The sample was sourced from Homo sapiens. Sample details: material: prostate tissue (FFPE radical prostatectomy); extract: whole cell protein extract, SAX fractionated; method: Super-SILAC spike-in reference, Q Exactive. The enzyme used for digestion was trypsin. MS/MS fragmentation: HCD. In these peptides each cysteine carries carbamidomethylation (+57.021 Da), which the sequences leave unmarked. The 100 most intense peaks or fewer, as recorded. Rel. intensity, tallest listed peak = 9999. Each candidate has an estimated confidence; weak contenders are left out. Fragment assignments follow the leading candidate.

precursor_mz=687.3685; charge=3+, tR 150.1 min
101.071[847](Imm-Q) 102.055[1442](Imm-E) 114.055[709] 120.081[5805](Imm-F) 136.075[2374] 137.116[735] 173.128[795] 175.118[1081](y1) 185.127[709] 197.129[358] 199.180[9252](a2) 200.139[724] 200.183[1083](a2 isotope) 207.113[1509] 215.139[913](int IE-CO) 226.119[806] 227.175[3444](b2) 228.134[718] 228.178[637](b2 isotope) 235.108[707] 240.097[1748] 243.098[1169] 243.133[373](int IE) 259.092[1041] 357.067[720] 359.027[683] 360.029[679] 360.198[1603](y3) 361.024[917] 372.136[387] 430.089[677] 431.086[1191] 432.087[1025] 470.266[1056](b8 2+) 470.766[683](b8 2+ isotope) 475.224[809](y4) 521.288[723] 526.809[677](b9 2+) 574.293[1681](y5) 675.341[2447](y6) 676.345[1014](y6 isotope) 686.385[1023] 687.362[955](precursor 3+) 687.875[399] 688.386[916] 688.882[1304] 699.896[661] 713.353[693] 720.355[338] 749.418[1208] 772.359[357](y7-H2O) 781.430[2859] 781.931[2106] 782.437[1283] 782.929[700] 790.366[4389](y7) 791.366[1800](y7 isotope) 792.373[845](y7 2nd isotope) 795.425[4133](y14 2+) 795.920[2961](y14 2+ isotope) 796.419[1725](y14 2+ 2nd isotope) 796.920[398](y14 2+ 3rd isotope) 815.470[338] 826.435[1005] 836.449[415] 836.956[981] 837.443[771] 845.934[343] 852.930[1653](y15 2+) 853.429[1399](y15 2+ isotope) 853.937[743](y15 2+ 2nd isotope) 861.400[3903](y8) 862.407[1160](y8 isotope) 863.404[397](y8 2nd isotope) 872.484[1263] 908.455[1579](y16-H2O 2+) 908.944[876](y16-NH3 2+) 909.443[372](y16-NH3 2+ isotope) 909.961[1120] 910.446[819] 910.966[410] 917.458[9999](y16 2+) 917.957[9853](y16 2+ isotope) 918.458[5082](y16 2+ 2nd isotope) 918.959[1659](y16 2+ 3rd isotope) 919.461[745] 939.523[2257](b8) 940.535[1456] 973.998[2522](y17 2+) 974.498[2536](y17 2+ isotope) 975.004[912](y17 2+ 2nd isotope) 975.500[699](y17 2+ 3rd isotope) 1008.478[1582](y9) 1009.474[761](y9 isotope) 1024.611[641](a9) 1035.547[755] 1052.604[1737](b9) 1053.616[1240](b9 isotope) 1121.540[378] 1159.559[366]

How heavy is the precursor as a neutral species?
The expression (m/z − 1.00728) × 3 evaluates to 2059.084 Da.

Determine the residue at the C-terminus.
Arginine (R).

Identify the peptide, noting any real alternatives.
IIEDLRAQIFAN[Deamidated]TVDNAR
Est. probability: 99%

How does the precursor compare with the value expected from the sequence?
Since the calculated m/z is 687.3639, the error works out to +6.7 ppm.